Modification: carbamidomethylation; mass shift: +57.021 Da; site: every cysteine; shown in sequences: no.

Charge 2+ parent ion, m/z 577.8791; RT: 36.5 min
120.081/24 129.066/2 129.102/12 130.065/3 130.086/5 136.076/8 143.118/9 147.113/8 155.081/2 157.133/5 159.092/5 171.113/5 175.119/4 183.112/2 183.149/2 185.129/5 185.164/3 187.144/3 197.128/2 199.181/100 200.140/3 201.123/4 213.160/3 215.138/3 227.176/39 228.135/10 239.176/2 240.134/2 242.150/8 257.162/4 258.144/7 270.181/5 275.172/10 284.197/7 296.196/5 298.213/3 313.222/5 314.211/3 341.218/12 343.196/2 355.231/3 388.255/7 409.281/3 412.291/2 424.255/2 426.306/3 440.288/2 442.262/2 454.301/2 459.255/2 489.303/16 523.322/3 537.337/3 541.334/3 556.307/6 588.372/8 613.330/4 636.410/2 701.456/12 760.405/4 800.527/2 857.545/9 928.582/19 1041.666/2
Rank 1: LIAGVLVTLQK
P(correct): 0.50
Could also be: LLAGVLVTLQK 0.50
Peak identities (top candidate):
internal AG	129.066
y(1)-H2O	129.102
y(1)-NH3	130.086
y(1)	147.113
internal IA-CO	157.133
internal VT-H2O	183.112
internal IA	185.129
internal VL-CO	185.164
internal TL-CO	187.144
internal TL-H2O	197.128
a(2)	199.181
internal VT	201.123
internal VL	213.160
internal TL	215.138
b(2)	227.176
internal AGV	228.135
internal LQ	242.150
y(2)-H2O	257.162
y(2)-NH3	258.144
internal GVL	270.181
y(2)	275.172
b(3)	298.213
internal IAGV	341.218
internal TLQ	343.196
b(4)	355.231
y(3)	388.255
a(5)	426.306
internal VTLQ	442.262
b(5)	454.301
y(4)	489.303
y(5)	588.372
y(6)	701.456
y(7)	800.527
y(8)	857.545
y(9)	928.582
y(10)	1041.666

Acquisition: The protease here was trypsin. Fragmentation: HCD; instrument: Q Exactive HF.